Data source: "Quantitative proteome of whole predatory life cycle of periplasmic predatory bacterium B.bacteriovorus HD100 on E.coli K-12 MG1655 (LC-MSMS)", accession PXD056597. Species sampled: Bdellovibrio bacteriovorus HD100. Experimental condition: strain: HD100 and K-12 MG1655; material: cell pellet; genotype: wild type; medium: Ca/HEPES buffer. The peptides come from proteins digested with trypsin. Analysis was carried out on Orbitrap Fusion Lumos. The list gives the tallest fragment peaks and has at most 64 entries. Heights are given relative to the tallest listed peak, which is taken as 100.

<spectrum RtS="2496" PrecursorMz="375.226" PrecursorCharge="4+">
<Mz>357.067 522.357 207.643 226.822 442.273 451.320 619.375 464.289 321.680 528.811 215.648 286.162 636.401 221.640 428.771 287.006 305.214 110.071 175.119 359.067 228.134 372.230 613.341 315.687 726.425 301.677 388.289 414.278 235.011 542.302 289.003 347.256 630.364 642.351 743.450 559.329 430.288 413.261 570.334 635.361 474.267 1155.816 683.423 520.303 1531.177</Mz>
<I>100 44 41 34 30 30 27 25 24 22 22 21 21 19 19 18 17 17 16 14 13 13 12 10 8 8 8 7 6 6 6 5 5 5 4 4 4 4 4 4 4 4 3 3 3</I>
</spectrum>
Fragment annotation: 110.071 is immonium H, 175.119 is y1, 215.648 is y3++, 221.640 is b1++, 286.162 is b2++, 305.214 is whole tag, 315.687 is y5++, 321.680 is b3++, 372.230 is y6++, 413.261 is y3-NH3, 414.278 is a1, 428.771 is y7++, 430.288 is y3, 442.273 is b1, 464.289 is y8++, 528.811 is y9++, 542.302 is y4-NH3, 559.329 is y4, 613.341 is y5-NH3, 630.364 is y5, 642.351 is b3, 726.425 is y6-NH3, 743.450 is y6
Peptide call: [+304.2071]-HEALIAEVRR
Assignment confidence: firm, 99%
Other possibilities: none close
PTMs: a TMTpro tag on the N-terminus
Molecular formula: C59[13C]7H113N19[15N]2O18
Matched intensity: 44%
Backbone bonds with an ion: 8 of 9
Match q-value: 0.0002
From protein: Fructose-1,6-bisphosphatase (glpX, Q6MLT6)
Order not fixed by the main ion series: V8-R9